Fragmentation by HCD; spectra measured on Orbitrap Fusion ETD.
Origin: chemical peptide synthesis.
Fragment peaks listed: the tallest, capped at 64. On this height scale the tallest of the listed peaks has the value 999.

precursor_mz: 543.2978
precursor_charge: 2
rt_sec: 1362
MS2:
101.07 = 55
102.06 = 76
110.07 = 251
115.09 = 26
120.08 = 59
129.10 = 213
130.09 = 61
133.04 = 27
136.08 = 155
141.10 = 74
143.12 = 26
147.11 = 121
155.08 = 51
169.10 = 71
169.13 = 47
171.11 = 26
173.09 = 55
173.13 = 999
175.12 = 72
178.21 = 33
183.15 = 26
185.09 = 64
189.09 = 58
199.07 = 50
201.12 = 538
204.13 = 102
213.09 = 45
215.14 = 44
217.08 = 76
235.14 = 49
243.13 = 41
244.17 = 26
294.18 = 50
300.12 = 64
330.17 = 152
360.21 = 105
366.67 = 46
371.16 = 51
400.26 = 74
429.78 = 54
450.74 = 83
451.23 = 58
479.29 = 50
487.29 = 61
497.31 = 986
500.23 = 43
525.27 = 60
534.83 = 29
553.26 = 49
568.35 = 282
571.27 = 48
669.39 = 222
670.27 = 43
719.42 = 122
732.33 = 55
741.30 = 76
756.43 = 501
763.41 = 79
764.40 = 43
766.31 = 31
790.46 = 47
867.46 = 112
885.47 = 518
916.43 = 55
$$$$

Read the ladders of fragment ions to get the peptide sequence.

For the precursor at m/z 543.2978 in charge state 2+, the neutral mass is 1084.581 Da.

The y series goes from the C-terminus, and its starting value is water plus a proton (19.018):
y1 147.11: +128.09 = K
y2 204.13: +57.02 = G
y4 400.26: +196.13 = a gap consistent with P + V
y5 497.31: +97.05 = P
y6 568.35: +71.04 = A
y7 669.39: +101.04 = T
y8 756.43: +87.04 = S
y9 885.47: +129.04 = E
From the last y ion up to MH+: 200.12 = a gap consistent with L/I + S, or T + V

b series, N-terminal end first, starting from the mass of a proton (1.007):
b2 201.12: +200.11 = a gap consistent with L/I + S, or T + V
b3 330.17: +129.05 = E

Sequence with mass gaps: [200.11 Da]ESTAP[196.13 Da]GK.

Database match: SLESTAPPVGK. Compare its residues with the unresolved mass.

Gap 200.11 -> SL (200.116)
Gap 196.13 -> PV (196.121)
Whole peptide: calculated 1084.576 Da, measured 1084.581.

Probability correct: 0.99
Assignments: 102.06 Imm-E, 129.10 y1-H2O, 130.09 y1-NH3, 141.10 int. AP-CO, 147.11 y1, 155.08 int. TA-H2O, 169.10 int. AP, 173.09 int. TA, 173.13 a2, 189.09 int. ST, 199.07 int. ES-H2O, 201.12 b2, 204.13 y2, 215.14 int. LE-CO, 217.08 int. ES, 243.13 int. LE, 294.18 int. PPV, 330.17 b3, 400.26 y4, 497.31 y5, 500.23 b5-H2O, 568.35 y6, 571.27 b6-H2O, 669.39 y7, 756.43 y8, 867.46 y9-H2O, 885.47 y9